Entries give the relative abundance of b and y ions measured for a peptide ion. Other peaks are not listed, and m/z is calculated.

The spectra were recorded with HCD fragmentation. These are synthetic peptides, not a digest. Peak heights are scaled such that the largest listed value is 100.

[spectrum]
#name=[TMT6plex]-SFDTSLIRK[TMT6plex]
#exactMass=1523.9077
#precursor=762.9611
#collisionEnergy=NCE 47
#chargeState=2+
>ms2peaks
[317.202, 55] "b1"
[376.276, 100] "y1"
[464.271, 17] "b2"
[532.377, 8] "y2"
[579.298, 64] "b3"
[680.345, 20] "b4"
[767.377, 41] "b5"
[845.577, 9] "y5"
[880.461, 16] "b6"
[946.625, 25] "y6"

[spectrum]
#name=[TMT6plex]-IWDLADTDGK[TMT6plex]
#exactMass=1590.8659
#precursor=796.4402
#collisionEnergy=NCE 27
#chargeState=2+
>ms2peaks
[343.254, 45] "b1"
[376.276, 5] "y1"
[433.297, 100] "y2"
[529.334, 11] "b2"
[548.324, 7] "y3"
[625.317, 2] "y9++"
[644.361, 60] "b3"
[649.372, 44] "y4"
[757.445, 14] "b4"
[764.399, 14] "y5"
[828.482, 11] "b5"
[835.436, 16] "y6"
[943.509, 23] "b6"
[948.520, 32] "y7"
[1044.556, 2] "b7"
[1063.547, 8] "y8"
[1159.583, 26] "b8"
[1249.626, 13] "y9"

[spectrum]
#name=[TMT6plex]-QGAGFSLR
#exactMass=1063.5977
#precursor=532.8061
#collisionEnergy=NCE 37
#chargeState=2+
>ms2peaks
[175.119, 100] "y1"
[288.203, 10] "y2"
[358.229, 33] "b1"
[375.235, 6] "y3"
[415.250, 14] "b2"
[486.287, 22] "b3"
[522.303, 2] "y4"
[543.309, 56] "b4"
[579.325, 10] "y5"
[650.362, 6] "y6"
[690.377, 56] "b5"
[707.383, 53] "y7"
[777.409, 84] "b6"

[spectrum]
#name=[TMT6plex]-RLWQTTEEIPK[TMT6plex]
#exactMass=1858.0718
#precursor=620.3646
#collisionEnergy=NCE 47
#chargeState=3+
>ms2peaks
[193.639, 10] "b1++"
[237.168, 8] "y2++"
[250.181, 3] "b2++"
[343.221, 4] "b3++"
[376.276, 55] "y1"
[386.271, 12] "b1"
[407.250, 7] "b4++"
[457.774, 7] "b5++"
[473.328, 100] "y2"
[499.355, 4] "b2"
[508.298, 8] "b6++"
[572.819, 13] "b7++"
[586.413, 3] "y3"
[637.341, 4] "b8++"
[685.435, 7] "b3"
[813.493, 3] "b4"
[1015.589, 2] "b6"
[1144.631, 6] "b7"
[1273.674, 3] "b8"